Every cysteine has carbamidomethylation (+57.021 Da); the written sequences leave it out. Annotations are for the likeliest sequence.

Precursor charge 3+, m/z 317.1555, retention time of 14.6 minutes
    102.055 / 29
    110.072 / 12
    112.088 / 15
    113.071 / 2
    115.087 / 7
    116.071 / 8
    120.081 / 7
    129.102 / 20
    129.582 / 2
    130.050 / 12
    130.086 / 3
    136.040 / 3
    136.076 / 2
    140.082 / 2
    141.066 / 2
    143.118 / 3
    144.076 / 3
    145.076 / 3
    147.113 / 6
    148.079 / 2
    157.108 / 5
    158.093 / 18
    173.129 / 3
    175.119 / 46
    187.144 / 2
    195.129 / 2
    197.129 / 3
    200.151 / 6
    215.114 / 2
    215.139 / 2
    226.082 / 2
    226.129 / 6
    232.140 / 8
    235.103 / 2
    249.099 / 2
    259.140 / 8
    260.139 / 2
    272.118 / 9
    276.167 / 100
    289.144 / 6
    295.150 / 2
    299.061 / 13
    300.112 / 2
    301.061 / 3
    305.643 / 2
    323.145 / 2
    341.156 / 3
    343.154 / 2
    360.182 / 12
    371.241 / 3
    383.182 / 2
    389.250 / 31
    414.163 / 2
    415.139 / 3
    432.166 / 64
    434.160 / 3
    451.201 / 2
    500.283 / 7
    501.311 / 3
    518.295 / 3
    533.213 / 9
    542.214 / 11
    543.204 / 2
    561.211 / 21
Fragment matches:
175.119,y1
276.167,y2
389.250,y3
195.129,y3^2
518.295,y4
432.166,b3
561.211,b4
157.108,y1-18
158.093,y1-17
259.140,y2-17
129.582,y2-18^2
371.241,y3-18
500.283,y4-18
300.112,b2-17
415.139,b3-17
543.204,b4-18
289.144,a2
533.213,a4
187.144,int LT-28
197.129,int LT-18
215.139,int LT
102.055,immonium E
112.088,immonium R-17
Top hit: RCDELTR
Reliability: highly likely, 90%
Next best: n/a
PTMs: only the fixed ones | Monoisotopic mass: 948.4447 Da | Bond coverage: 4 of 6 | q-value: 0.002 | Source protein: Probable ATP-dependent RNA helicase DDX5 (DDX5, P17844) | Location: 353-359 | Order taken from the database: R1-D3

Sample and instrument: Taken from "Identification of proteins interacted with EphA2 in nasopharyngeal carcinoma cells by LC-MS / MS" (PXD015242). In terms of species, the sample is from Homo sapiens. Experimental condition: strain: 5-8F nasopharyngeal carcinoma cell line; material: cell lysate; health: nasopharyngeal carcinoma; extract: anti-EphA2 co-immunoprecipitate, SDS-PAGE in-gel tryptic digest. Proteolysis was carried out with trypsin. Acquisition details: instrument Q Exactive, fragmentation HCD.